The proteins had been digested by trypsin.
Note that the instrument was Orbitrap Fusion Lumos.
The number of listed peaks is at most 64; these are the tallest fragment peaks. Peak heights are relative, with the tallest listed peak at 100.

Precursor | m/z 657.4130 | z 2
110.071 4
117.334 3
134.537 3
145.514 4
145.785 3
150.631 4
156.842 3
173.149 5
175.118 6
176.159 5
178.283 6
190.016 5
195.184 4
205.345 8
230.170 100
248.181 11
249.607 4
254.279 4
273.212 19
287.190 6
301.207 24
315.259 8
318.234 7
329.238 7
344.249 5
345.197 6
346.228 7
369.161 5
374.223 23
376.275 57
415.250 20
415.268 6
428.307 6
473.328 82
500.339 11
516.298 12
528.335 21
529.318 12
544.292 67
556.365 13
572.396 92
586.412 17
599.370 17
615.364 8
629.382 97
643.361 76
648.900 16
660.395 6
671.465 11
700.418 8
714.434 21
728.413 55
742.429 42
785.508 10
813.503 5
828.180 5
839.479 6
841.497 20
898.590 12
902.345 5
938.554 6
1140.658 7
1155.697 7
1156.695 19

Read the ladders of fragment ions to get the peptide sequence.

Given a precursor m/z of 657.4130 and a charge of 2+, the neutral mass equals 1312.811 Da.

y ions: C-terminus first, starting mass water plus a proton (19.018):
y1 376.275: +357.257 = K(+229.16)
y3 572.396: +196.121 = a gap that fits P + V (order open)
y4 671.465: +99.069 = V
y5 785.508: +114.043 = N
y6 898.590: +113.082 = L/I
Intact peptide (MH+) less the final y ion: 415.23 = a gap that fits W, or A + D, or E + G, after taking off the terminal +229.16 (order open)

b series | from N-terminus | start H+ (1.007):
b1 301.207: +300.200 = A with the terminal +229.16
b3 529.318: +228.111 = a gap that fits D + L/I, or E + V, or M + P (order open)
b4 643.361: +114.043 = N
b5 742.429: +99.068 = V
b6 839.479: +97.050 = P
b7 938.554: +99.075 = V
MH+ - H2O - last b ion: 357.25 = K(+229.16)

Between the cleavages of b 301.207 and y 898.590, by the precursor mass: 115.03 = D

This spectrum was matched to [+229.1629]-ADLNVPVK[+229.1629], which has a computed mass of 1312.812 Da. Note that the steps do not separate L from I.

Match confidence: 99%
Peak identities:
m/z 376.275: y(1)
m/z 572.396: y(3)
m/z 671.465: y(4)
m/z 785.508: y(5)
m/z 898.590: y(6)
m/z 301.207: b(1)
m/z 529.318: b(3)
m/z 643.361: b(4)
m/z 742.429: b(5)
m/z 839.479: b(6)
m/z 938.554: b(7)
m/z 273.212: a(1)
m/z 615.364: a(4)
m/z 714.434: a(5)
m/z 648.900: prec-17^2
m/z 230.170: tag ion